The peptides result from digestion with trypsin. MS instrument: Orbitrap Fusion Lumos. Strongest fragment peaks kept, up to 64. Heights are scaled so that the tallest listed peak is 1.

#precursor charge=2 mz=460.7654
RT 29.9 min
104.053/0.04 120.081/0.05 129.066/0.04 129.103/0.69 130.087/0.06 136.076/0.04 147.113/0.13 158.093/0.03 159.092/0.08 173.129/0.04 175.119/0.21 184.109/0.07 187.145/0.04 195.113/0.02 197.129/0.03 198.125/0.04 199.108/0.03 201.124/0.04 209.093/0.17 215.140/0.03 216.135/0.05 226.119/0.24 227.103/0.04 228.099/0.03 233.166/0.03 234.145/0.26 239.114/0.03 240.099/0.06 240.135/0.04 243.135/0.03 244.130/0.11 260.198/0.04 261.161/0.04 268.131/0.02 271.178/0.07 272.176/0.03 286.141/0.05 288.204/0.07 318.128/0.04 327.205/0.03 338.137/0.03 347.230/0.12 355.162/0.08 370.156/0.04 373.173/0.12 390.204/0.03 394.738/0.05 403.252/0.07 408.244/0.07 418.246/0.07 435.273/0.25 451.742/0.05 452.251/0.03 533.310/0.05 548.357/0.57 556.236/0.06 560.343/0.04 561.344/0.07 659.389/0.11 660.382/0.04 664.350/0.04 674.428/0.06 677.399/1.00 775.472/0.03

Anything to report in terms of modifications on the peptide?
Yes, it carries deamidation on N1.

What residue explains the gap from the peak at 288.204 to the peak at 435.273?
A gap of 147.069 fits phenylalanine (F), residue mass 147.068.

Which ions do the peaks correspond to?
{"y5": 677.399, "y4": 548.357, "y3": 435.273, "b2-H2O": 226.119, "y1": 175.119, "b3": 373.173, "y5-H2O": 659.389, "b2": 244.130, "b3-H2O": 355.162, "y6²⁺": 403.252, "y2": 288.204, "y3-NH3": 418.246, "y2-NH3": 271.178, "y6-NH3²⁺": 394.738, "imm F": 120.081, "a2": 216.135, "int. IF": 261.161, "b2-NH3": 227.103, "int. EI": 243.135, "precursor-NH3²⁺": 452.251, "y1-NH3": 158.093, "int. EI-CO": 215.140, "int. IF-CO": 233.166, "int. EIF": 390.204}

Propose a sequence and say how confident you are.
N[Deamidated]KEIFLR (very strong, 99%)

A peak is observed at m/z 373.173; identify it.
The annotation at m/z 373.173 is b3, which stands for the first 3 residues (NKE), charge 1+.

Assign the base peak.
The peak at m/z 677.399 comes from y5, that is, the last 5 residues (EIFLR), charge 1+.

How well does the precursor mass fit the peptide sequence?
A theoretical m/z of 460.7636 puts the error at +3.8 ppm.